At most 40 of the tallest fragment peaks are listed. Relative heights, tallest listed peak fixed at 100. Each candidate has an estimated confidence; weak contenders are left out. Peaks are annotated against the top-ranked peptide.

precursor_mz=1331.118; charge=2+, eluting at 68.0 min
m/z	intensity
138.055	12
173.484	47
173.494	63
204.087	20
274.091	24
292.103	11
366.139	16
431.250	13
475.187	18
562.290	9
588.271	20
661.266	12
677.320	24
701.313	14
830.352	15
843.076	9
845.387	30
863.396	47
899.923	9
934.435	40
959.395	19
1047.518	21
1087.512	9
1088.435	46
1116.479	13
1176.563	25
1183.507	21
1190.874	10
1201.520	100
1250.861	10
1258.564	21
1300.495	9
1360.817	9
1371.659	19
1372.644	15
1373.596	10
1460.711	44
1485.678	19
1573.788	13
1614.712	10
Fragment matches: {"431.250": "y4", "562.290": "y5 +M", "677.320": "y6 +D", "863.396": "y7 +W", "934.435": "y8 +A", "1047.518": "y9 +L", "1176.563": "y10 +E", "1460.711": "y13 +GNL", "1573.788": "y14 +I", "701.313": "b6", "830.352": "b7 +E", "959.395": "b8 +E", "1088.435": "b9 +E", "1201.520": "b10 +I", "1485.678": "b13 +GNL", "1614.712": "b14 +E", "845.387": "y7-H2O", "1183.507": "b10-H2O", "475.187": "int. DMLD"}
Top candidate: SLQENEEEEIGNLELAWDMLDLA
Conf.: 0.99
Could also be: none close
Calculated monoisotopic mass: 2660.2163 Da
Intensity explained: 59%
Protein match: Nuclear autoantigenic sperm protein (NASP, P49321)
Protein positions: 503-525
Taxon: Homo sapiens
Observed mass: 2660.221 Da
Residues the ladder does not order: S1-E6, G11-L13, L20-A23

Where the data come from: Sample species: Homo sapiens. The study maps GalNAc-type O-glycosylation and glycosaminoglycan (GAG) attachment sites on neuronal proteins. These runs analyse GAG-glycopeptides from the secretome of wild-type SH-SY5Y neuroblastoma cells, used to identify GAG attachment sites, for example on Chromogranin A. Recorded for this sample: strain: SH-SY5Y; material: conditioned culture medium (secretome); genotype: wild type; medium: serum-free RPMI. Protease used: trypsin. Fragmentation was carried out by HCD, with Orbitrap Fusion as the instrument.